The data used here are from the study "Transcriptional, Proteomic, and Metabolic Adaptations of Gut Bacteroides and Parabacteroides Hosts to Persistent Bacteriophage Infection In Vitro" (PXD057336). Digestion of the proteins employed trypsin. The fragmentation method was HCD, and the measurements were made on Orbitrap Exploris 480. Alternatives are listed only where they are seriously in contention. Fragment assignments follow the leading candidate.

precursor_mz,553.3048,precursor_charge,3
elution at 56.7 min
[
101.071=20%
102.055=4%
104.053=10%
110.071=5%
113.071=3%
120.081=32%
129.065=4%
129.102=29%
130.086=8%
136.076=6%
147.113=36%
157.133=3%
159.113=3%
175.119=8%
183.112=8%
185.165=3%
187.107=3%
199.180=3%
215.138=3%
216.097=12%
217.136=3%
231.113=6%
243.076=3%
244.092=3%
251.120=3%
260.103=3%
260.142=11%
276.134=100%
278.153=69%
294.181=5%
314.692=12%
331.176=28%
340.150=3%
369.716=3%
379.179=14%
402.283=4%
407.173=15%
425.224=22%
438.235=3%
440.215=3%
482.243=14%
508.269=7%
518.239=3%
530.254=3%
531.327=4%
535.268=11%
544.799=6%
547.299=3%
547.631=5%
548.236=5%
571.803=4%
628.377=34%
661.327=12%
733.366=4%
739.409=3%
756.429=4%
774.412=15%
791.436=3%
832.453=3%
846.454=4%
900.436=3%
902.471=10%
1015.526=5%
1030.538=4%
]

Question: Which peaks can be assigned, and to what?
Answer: 628.377 -> y5, 101.071 -> imm. Q, 774.412 -> b7, 314.692 -> y5^2+, 661.327 -> b6, 902.471 -> b8, 175.119 -> y1, 183.112 -> a2, 110.071 -> imm. H, 547.631 -> precursor-NH3^3+, 402.283 -> y3, 102.055 -> imm. E, 531.327 -> y4, 756.429 -> y6, 1030.538 -> b9, 369.716 -> y6-H2O^2+, 739.409 -> y6-NH3, 340.150 -> b3, 547.299 -> precursor-H2O^3+

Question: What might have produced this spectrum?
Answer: [Gln->pyro-Glu]-QVEAHLLQQPEVKR - 99%

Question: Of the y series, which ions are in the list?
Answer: y1, y3, y4, y5 and y6.